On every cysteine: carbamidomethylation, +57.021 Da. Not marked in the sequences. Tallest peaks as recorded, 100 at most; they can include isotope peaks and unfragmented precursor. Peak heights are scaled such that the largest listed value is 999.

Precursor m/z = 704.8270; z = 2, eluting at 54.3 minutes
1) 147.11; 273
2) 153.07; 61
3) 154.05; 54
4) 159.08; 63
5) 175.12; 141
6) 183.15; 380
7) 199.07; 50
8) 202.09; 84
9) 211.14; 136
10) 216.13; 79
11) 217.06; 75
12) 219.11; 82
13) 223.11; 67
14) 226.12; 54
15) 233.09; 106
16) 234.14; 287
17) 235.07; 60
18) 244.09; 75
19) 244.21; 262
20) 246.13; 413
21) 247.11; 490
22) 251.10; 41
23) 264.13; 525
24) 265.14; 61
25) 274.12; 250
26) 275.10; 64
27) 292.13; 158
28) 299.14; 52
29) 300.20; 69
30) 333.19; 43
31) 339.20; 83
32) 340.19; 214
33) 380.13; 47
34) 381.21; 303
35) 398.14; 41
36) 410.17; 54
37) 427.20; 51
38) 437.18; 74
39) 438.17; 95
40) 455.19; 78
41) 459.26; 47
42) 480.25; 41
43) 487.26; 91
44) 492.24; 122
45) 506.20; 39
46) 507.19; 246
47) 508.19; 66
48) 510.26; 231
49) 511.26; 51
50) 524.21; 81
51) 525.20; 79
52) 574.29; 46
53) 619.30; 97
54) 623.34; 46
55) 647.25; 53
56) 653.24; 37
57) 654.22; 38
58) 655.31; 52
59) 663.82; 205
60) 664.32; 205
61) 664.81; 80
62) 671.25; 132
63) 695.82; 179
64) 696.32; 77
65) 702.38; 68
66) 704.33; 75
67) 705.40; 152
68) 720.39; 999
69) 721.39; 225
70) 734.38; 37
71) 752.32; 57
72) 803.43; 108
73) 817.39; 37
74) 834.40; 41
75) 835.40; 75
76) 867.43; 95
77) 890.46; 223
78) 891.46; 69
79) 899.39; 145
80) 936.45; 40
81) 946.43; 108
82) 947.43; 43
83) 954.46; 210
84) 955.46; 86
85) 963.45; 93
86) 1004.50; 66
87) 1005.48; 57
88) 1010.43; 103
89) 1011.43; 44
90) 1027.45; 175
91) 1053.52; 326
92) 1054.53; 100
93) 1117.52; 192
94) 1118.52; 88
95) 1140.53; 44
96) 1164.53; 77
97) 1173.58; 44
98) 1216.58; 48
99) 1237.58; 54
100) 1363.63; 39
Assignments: 147.11 [y1] | 183.15 [int(PI-28)] | 211.14 [int(PI)] | 216.13 [y2-18] | 217.06 [int(SM[+15.9949]-18)] | 223.11 [int(YS-28)] | 233.09 [int(YS-18)] | 234.14 [y2] | 235.07 [int(SM[+15.9949])] | 251.10 [int(YS)] | 264.13 [a2] | 265.14 [a2 iso1] | 274.12 [b2-18] | 275.10 [b2-17] | 292.13 [b2] | 340.19 [int(PIE)] | 380.13 [int(YSM[+15.9949]-18)] | 381.21 [y3] | 398.14 [int(YSM[+15.9949])] | 427.20 [a3] | 437.18 [b3-18] | 438.17 [b3-17] | 455.19 [b3] | 487.26 [int(PIEF)] | 492.24 [y4-18] | 510.26 [y4] | 511.26 [y4 iso1] | 524.21 [b4-18] | 525.20 [b4-17] | 574.29 [int(PIEFS)] | 623.34 [y5] | 671.25 [b5-18] | 695.82 [prec-18(2+)] | 696.32 [prec-18(2+) iso1] | 702.38 [y6-18] | 720.39 [y6] | 721.39 [y6 iso1] | 803.43 [y7-64] | 835.40 [b7-64] | 867.43 [y7] | 890.46 [y8-64] | 891.46 [y8-64 iso1] | 899.39 [b7] | 936.45 [y8-18] | 954.46 [y8] | 955.46 [y8 iso1] | 1010.43 [b8-18] | 1011.43 [b8-18 iso1] | 1053.52 [y9-64] | 1054.53 [y9-64 iso1] | 1117.52 [y9] | 1118.52 [y9 iso1] | 1216.58 [y10-64]
Proposed peptides:
- QYYSM[+15.9949]PIEFSK (prob. 99%)
Modifications: oxidation on M5 | Theoretical neutral mass: 1407.6381 Da | Precursor mass error: +1.0 ppm | Share of listed intensity explained: 63% | From protein: 26S proteasome non-ATPase regulatory subunit 14, putative (EHI_164750, C4M1W8) | Location: 190-200 | Organism: Entamoeba histolytica | Neutral mass: 1407.639 Da
Probably mixed in: GTESATGFAQCGIDEKEWK (3+), giving 159.08 [b2] | 333.19 [y2] | 834.40 [y6] | 1004.50 [y8] | 1164.53 [y9] | 1363.63 [y11]

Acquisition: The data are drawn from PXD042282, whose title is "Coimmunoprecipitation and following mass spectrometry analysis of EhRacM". Organism of origin: Entamoeba histolytica HM-1:IMSS. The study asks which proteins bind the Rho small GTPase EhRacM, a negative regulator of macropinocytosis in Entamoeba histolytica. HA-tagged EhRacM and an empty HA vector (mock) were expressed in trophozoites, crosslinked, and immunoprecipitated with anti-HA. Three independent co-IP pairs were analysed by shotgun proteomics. The sample: strain: HM-1:IMSS; material: trophozoites; genotype: empty vector (pEhEx-HA mock); treatment: DSP crosslinking; medium: BIS medium; extract: anti-HA co-immunoprecipitation eluate. Digestion protease: trypsin. Acquisition instrument: Orbitrap Fusion Lumos.